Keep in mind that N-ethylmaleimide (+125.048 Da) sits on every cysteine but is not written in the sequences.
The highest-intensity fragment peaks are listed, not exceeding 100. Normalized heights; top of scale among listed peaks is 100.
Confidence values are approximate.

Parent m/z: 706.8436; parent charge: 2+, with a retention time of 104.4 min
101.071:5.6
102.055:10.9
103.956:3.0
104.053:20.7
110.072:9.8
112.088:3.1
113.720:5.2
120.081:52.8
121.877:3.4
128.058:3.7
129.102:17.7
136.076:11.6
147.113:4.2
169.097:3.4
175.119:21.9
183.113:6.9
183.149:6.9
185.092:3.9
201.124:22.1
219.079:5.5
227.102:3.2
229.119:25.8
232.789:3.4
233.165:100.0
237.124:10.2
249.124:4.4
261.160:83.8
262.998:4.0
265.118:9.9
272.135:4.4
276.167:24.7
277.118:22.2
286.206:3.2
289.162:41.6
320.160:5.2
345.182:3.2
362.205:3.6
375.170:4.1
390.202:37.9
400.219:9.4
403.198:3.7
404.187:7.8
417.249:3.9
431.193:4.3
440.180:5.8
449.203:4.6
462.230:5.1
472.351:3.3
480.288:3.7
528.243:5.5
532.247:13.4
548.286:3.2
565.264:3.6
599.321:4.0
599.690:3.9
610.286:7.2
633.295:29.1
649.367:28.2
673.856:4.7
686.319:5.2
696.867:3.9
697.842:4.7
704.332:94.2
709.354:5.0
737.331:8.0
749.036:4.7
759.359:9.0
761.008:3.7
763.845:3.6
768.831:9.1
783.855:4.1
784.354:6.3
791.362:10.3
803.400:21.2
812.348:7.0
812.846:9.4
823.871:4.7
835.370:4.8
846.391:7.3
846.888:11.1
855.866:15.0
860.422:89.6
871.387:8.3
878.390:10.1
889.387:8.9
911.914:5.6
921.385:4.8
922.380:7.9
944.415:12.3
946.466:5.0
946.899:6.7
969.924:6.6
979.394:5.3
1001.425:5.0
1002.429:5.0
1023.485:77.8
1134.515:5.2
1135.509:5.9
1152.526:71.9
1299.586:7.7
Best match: LFEYGVATQDNR [very strong]
PTMs: none
Monoisotopic mass: 1411.6732 Da
Error: -0.4 ppm
Share of listed intensity explained: 64%
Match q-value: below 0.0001
Matched peaks:
imm Q: 101.071
imm E: 102.055
imm R-NH3: 112.088
imm F: 120.081
imm Y: 136.076
y1: 175.119
a2: 233.165
FE-CO internal: 249.124
b2: 261.160
y2-NH3: 272.135
FE internal: 277.118
y2: 289.162
YGV internal: 320.160
a3: 362.205
b3: 390.202
VATQ internal: 400.219
y3: 404.187
FEY internal: 440.180
EYGV internal: 449.203
y4: 532.247
b5: 610.286
y5: 633.295
y6-H2O: 686.319
p-H2O(2+): 697.842
y6: 704.332
b6: 709.354
y7: 803.400
y8: 860.422
y9: 1023.485
y10-H2O: 1134.515
y10-NH3: 1135.509
y10: 1152.526
y11: 1299.586

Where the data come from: The analysed material came from Drosophila melanogaster. S2R+ cells depleted by dsRNA over 6 days, MG132 for 6 h before RIPA lysis; SILAC heavy/light lysates mixed 1:1, in-gel trypsin digestion, C18 StageTips; LC-MS/MS on Q Exactive Plus, MaxQuant quantification. Proteolysis was carried out with trypsin. MS instrument: Q Exactive Plus | fragmentation: HCD.